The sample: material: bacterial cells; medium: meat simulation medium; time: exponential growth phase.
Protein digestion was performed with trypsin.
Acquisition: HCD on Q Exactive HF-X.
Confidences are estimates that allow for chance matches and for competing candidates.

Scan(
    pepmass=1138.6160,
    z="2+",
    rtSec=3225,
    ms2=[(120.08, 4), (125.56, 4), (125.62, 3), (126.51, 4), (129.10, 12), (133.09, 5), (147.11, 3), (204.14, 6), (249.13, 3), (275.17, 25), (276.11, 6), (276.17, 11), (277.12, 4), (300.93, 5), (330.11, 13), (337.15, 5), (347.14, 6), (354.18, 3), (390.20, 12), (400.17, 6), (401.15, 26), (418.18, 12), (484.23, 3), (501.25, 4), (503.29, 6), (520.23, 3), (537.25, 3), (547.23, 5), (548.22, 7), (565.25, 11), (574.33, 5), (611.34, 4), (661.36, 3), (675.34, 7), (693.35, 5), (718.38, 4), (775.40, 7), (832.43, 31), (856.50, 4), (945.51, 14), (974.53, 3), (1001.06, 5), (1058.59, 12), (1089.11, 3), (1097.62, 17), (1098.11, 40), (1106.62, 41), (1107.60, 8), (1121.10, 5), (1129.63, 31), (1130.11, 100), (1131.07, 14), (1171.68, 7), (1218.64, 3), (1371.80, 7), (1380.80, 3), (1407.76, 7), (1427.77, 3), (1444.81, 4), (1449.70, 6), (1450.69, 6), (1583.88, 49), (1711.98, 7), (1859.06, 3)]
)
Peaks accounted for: 147.11 = y1 +K, 204.14 = y2 +G, 275.17 = y3 +A, 390.20 = y4 +D, 503.29 = y5 +L, 574.33 = y6 +A, 661.36 = y7 +S, 718.38 = y8 +G, 775.40 = y9 +G, 832.43 = y10 +G, 945.51 = y11 +L, 1058.59 = y12 +L, 1171.68 = y13 +I, 1371.80 = y15 +TV, 1583.88 = y17 +PD, 1711.98 = y18 +K, 856.50 = y18 2+, 1859.06 = y19 +F, 1001.06 = y21 2+ +AA, 276.11 = b2 +QM[+15.9949], 347.14 = b3 +A, 418.18 = b4 +A, 565.25 = b5 +F, 693.35 = b6 +K, 1218.64 = b11, 1444.81 = b13 +LL, 129.10 = y1-H2O, 330.11 = b3-NH3, 354.18 = b4-CH4SO, 400.17 = b4-H2O, 401.15 = b4-NH3, 501.25 = b5-CH4SO, 547.23 = b5-H2O, 548.22 = b5-NH3, 675.34 = b6-H2O, 1380.80 = b13-CH4SO, 1427.77 = b13-NH3, 537.25 = a5, 1106.62 = parent-CH4SO 2+, 1130.11 = parent-NH3 2+, 276.17 = FK internal, 120.08 = F immonium
Sequence: QM[+15.9949]AAFKPDTVILLGGGSALDAGK
Confidence in the match: 0.99
Alternative assignments: none found
Molecular formula: C100H166N26O32S; Monoisotopic mass: 2275.1882 Da; Precursor mass error: +12.8 ppm; Share of listed intensity explained: 73%; Bond coverage: 19 of 22; Organism: Leuconostoc gelidum; Observed mass: 2275.217 Da; Residues whose order the peaks leave open: Q1-M2, P7-D8, T9-V10